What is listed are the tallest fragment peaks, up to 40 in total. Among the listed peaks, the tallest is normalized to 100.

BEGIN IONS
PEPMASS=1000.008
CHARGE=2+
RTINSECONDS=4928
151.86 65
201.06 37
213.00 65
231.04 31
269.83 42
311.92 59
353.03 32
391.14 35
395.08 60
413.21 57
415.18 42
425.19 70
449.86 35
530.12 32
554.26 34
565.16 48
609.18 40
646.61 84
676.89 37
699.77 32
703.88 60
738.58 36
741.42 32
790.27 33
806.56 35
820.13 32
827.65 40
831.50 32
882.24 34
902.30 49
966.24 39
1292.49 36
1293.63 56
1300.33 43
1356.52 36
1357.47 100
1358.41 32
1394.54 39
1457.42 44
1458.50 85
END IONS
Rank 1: IVETVTGPDGQPVEVSPM(ox)K (0.90)
PTMs: oxidation on M18; Chemical formula: C86H143N21O31S; Calculated monoisotopic mass: 1997.9980 Da; Matched intensity: 19%; Source protein: DNA gyrase subunit B (gyrB, Q0KFR6); Residues: 166-184; Order not fixed by the main ion series: I1-V2, E3-V5, G7-Q11, P12-V13, E14-S16, P17-K19
Marked peaks: 213.00 [b(2)], 391.14 [y(3)], 425.19 [b(4)-H2O], 902.30 [y(8)], 1293.63 [b(13)], 1356.52 [y(13)], 1457.42 [y(14)]

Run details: In terms of species, the sample is from Cupriavidus necator H16. Recorded for this sample: strain: H16 (ATCC 17699); material: cell pellet; medium: defined minimal medium DSM 55 modified. Digestion of the proteins employed trypsin. Instrument for these spectra: Orbitrap Fusion Lumos. Fragment masses are of low resolution, good to about 0.5 m/z.